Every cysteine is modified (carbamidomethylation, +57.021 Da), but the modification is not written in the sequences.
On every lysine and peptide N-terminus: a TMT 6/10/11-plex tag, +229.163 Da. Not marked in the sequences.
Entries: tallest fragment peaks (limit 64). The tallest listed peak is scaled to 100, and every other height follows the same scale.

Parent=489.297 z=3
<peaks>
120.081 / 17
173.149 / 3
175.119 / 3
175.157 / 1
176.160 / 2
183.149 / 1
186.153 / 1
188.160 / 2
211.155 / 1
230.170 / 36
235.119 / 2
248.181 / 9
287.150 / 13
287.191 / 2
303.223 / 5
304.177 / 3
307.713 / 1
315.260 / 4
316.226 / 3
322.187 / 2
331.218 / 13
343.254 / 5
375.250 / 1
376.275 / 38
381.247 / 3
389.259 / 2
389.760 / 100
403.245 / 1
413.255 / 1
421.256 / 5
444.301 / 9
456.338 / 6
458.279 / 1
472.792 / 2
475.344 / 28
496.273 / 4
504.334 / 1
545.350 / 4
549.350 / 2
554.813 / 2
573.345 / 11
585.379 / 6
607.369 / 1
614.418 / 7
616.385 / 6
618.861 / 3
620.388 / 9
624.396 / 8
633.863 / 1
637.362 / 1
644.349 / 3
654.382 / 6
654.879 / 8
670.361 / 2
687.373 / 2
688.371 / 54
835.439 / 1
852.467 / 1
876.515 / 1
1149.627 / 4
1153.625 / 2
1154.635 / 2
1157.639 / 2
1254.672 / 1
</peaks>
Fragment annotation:
376.275 → y1
475.344 → y2
316.226 → y3^2
389.760 → y4^2
331.218 → b1
444.301 → b2
573.345 → b3
688.371 → b4
835.439 → b5
496.273 → b6^2
614.418 → y3-17
307.713 → y3-17^2
381.247 → y4-17^2
876.515 → y5-17
670.361 → b4-18
303.223 → a1
545.350 → a3
304.177 → int FR
403.245 → int FRV
120.081 → immonium F
230.170 → intact tag
Ranked matches:
1. TLEDFRVK - near certain, 99%
Modified residues: only the fixed ones
Theoretical neutral mass: 1464.8706 Da
Backbone bonds with an ion: 7 of 7
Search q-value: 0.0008
Precursor neutral mass: 1464.869 Da

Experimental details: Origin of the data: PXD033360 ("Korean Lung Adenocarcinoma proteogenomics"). Sample organism: Homo sapiens. The sample: material: lung tissue; clinical group: never-smoker lung adenocarcinoma without EGFR or ALK alteration; extract: tryptic peptides, high-pH reversed-phase fraction, global proteome; fraction: 12. enzyme=trypsin. Instrument used: Q Exactive. Fragmentation used: HCD.